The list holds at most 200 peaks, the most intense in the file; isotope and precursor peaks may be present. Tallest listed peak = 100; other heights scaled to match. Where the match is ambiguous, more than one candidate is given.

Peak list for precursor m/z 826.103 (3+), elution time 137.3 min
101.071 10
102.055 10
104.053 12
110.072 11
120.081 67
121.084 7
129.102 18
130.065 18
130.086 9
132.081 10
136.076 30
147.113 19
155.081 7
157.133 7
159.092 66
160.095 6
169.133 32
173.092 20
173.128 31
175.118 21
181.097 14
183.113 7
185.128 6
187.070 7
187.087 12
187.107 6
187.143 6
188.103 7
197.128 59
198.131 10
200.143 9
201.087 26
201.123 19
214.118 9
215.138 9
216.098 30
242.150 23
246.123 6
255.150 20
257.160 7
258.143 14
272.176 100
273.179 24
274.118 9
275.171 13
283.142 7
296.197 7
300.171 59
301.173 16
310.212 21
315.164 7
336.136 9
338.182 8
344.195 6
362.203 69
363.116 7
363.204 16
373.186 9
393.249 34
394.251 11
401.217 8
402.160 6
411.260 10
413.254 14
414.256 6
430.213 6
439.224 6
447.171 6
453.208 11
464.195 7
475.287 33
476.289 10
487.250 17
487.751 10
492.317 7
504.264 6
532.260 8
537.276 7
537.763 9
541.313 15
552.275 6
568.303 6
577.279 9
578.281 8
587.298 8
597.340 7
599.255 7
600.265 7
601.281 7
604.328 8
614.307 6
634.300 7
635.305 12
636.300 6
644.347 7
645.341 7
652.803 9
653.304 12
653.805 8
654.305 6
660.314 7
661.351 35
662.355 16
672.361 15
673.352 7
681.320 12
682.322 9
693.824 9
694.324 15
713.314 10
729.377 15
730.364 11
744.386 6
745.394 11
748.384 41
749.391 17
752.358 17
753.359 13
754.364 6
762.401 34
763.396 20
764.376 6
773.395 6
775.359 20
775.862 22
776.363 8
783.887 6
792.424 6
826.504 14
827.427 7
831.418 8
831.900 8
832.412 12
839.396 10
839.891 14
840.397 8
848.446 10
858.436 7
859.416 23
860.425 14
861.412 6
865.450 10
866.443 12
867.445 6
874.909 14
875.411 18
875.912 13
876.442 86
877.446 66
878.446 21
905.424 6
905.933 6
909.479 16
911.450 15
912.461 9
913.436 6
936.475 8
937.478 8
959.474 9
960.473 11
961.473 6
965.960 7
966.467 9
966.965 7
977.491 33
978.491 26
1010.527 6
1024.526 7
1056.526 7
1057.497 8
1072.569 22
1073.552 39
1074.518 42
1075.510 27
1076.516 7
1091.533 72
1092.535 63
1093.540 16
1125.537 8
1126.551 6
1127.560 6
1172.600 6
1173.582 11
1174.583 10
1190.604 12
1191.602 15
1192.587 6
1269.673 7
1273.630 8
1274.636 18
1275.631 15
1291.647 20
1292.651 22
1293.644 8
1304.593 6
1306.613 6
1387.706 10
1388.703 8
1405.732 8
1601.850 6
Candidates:
- WILQMGFPVITVNTNTGEISQK - near certain, 99%
Mods: none
Monoisotopic mass: 2475.2832 Da
Share of listed intensity explained: 59%
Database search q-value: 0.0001
Protein: Aminopeptidase N (Anpep, P97449)
Precursor neutral mass: 2475.287 Da
Order not fixed by the main ion series: W1-I2, P8-V9, T14-N15
What each peak is: {"147.11": "y(1)", "275.17": "y(2)", "362.20": "y(3)", "475.29": "y(4)", "604.33": "y(5)", "661.35": "y(6)", "762.40": "y(7)", "977.49": "y(9)", "1091.53": "y(10)", "1190.60": "y(11)", "1291.65": "y(12)", "300.17": "b(2)", "413.25": "b(3)", "541.31": "b(4)", "672.36": "b(5)", "729.38": "b(6)", "876.44": "b(7)", "1072.57": "b(9)", "129.10": "y(1)-18", "130.09": "y(1)-17", "257.16": "y(2)-18", "258.14": "y(2)-17", "344.20": "y(3)-18", "173.09": "y(3)-17^2", "587.30": "y(5)-17", "744.39": "y(7)-18", "373.19": "y(7)-17^2", "430.21": "y(8)-17^2", "959.47": "y(9)-18", "960.47": "y(9)-17", "1074.52": "y(10)-17", "537.76": "y(10)-17^2", "1172.60": "y(11)-18", "1173.58": "y(11)-17", "1273.63": "y(12)-18", "1274.64": "y(12)-17", "1387.71": "y(13)-17", "792.42": "y(15)-17^2", "858.44": "b(7)-18", "859.42": "b(7)-17", "1269.67": "b(11)-17", "272.18": "a(2)", "848.45": "a(7)", "169.13": "internal PV-28", "187.07": "internal GE", "187.14": "internal IT-28", "188.10": "internal NT-28", "197.13": "internal PV", "214.12": "internal VN", "215.14": "internal IT", "216.10": "internal NT", "242.15": "internal LQ", "310.21": "internal PVI", "315.16": "internal TVN", "336.14": "internal MGF", "401.22": "internal GFPV", "402.16": "internal NTGE", "411.26": "internal PVIT", "464.20": "internal QMGF", "101.07": "immonium Q", "102.06": "immonium E", "104.05": "immonium M", "120.08": "immonium F", "159.09": "immonium W", "121.08": "immonium F iso1", "160.10": "immonium W iso1", "198.13": "internal PV iso1", "273.18": "a(2) iso1", "301.17": "b(2) iso1", "363.20": "y(3) iso1", "414.26": "b(3) iso1", "476.29": "y(4) iso1", "662.36": "y(6) iso1", "860.43": "b(7)-17 iso1", "877.45": "b(7) iso1", "878.45": "b(7) iso2", "961.47": "y(9)-17 iso1", "978.49": "y(9) iso1", "1092.54": "y(10) iso1", "1093.54": "y(10) iso2", "1174.58": "y(11)-17 iso1", "1191.60": "y(11) iso1", "1275.63": "y(12)-17 iso1", "1292.65": "y(12) iso1", "1293.64": "y(12) iso2", "1388.70": "y(13)-17 iso1"}
Another precursor seems to contribute: SLHFDPQDHNLPFQAISVEGMAIALDYDR [z=4] - y(1) 175.12, b(2) 201.12, b(3) 338.18, y(3) 453.21, y(5) 681.32, y(6) 752.36, y(8) 936.48, b(11) 1304.59

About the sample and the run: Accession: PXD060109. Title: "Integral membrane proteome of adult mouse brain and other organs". Sample origin: Mus musculus. Experimental condition: genotype: wild type; material: kidney; extract: integral membrane fraction (carbonate-extracted); time: adult. Peptides were generated by digestion with trypsin.